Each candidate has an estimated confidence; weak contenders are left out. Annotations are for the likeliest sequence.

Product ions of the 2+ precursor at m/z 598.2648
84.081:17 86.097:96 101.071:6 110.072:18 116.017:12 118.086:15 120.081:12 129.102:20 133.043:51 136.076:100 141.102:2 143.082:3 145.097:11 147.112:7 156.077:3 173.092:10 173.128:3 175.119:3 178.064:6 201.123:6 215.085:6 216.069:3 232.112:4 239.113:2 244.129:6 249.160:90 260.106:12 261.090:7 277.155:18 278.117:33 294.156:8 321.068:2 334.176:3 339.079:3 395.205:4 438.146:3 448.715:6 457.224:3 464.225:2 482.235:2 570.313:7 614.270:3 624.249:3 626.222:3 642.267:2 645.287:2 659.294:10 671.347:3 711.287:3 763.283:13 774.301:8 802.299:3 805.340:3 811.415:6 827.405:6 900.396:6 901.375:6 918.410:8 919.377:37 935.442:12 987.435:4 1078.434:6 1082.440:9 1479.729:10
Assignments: 118.086 (y1); 278.117 (y2); 438.146 (y3); 626.222 (y5); 763.283 (y6); 919.377 (y8); 1082.440 (y9); 277.155 (b2); 334.176 (b3); 570.313 (b5); 671.347 (b6); 918.410 (b8); 1078.434 (b9); 260.106 (y2-H2O); 901.375 (y8-H2O); 900.396 (b8-H2O); 249.160 (a2); 239.113 (int. HT); 294.156 (int. GVH); 321.068 (int. C(cam)C(cam)); 395.205 (int. GVHT); 86.097 (immonium L/I); 110.072 (immonium H); 133.043 (immonium C(cam)); 136.076 (immonium Y)
What it could be:
#1 LYGVHTSC(cam)C(cam)V (secure, 99%)
Modifications: carbamidomethylation on C8 and carbamidomethylation on C9
Chemical formula: C50H78N14O16S2
Error: -0.9 ppm
From protein: Galaxin-like repeats domain-containing protein (NEMVEDRAFT_v1g153189, A8DV00)
Residues: 198-207
Specificity: one end was not made by the enzyme

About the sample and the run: The specimen is from Nematostella vectensis. Enzyme used for proteolysis: trypsin. Acquisition was done on Q Exactive. Fragments with a clear isotope pattern were recalculated as singly charged ions.